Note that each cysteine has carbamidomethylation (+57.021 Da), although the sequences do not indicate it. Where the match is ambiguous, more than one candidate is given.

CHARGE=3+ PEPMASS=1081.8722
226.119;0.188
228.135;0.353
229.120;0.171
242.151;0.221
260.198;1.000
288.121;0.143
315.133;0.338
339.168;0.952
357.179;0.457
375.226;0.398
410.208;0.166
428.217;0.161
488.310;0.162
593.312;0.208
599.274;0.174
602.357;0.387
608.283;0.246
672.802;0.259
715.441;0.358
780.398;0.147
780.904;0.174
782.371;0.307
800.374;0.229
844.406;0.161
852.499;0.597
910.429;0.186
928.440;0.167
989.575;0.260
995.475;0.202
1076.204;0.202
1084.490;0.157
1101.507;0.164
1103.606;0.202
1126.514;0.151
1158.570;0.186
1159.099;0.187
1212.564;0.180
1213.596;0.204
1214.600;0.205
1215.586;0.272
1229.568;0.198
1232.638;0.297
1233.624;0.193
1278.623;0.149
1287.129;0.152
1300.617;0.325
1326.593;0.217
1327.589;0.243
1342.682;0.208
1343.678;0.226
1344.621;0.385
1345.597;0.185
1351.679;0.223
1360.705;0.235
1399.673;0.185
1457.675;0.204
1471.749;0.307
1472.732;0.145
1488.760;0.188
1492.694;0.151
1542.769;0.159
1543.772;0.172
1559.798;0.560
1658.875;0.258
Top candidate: EVQADKEQSEAELQVAQQENHHLNLDLK
Estimated probability: 99%
Lower-ranked matches: none in contention
Calculated mass: 3242.5804 Da | Mass error: +4.4 ppm | Matched intensity: 77% | Backbone bonds with an ion: 21 of 27 | Protein match: Calcium-binding and coiled-coil domain-containing protein 1 (CALCOCO1, Q9P1Z2) | Organism: Homo sapiens | Observed mass: 3242.595 Da | Stretches of unproven order: E1-V2, D5-K6, S9-A11, N20-H21, L27-K28
Annotation: [(260.20, "y(2)"), (375.23, "y(3)"), (488.31, "y(4)"), (602.36, "y(5)"), (715.44, "y(6)"), (852.50, "y(7)"), (1103.61, "y(9)"), (1232.64, "y(10)"), (1360.71, "y(11)"), (1488.76, "y(12)"), (1559.80, "y(13)"), (780.40, "y(13)++"), (1658.88, "y(14)"), (1158.57, "y(20)++"), (1287.13, "y(22)++"), (229.12, "b(2)"), (357.18, "b(3)"), (428.22, "b(4)"), (800.37, "b(7)"), (928.44, "b(8)"), (608.28, "b(11)++"), (672.80, "b(12)++"), (1457.68, "b(13)"), (1492.69, "b(26)++"), (1342.68, "y(11)-H2O"), (1343.68, "y(11)-NH3"), (1471.75, "y(12)-NH3"), (1542.77, "y(13)-NH3"), (1213.60, "y(21)-H2O++"), (1278.62, "y(22)-NH3++"), (1399.67, "y(24)-H2O++"), (339.17, "b(3)-H2O"), (410.21, "b(4)-H2O"), (782.37, "b(7)-H2O"), (910.43, "b(8)-H2O"), (1126.51, "b(10)-H2O"), (599.27, "b(11)-H2O++"), (1326.59, "b(12)-H2O"), (1327.59, "b(12)-NH3"), (1076.20, "parent-NH3+++"), (228.14, "internal VQ"), (242.15, "internal LQ"), (288.12, "internal SEA"), (315.13, "internal QAD"), (780.90, "y(13)++ isotope"), (1543.77, "y(13)-NH3 isotope")]

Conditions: organism=Homo sapiens. Sample details: strain: Flp-In T-REx HEK293; material: cell lysate; genotype: stable expression of EGFP-CALCOCO1; treatment: bait: EGFP-CALCOCO1; extract: GFP immunoprecipitate. The digestion used trypsin. Spectra from Q Exactive, fragmentation method HCD.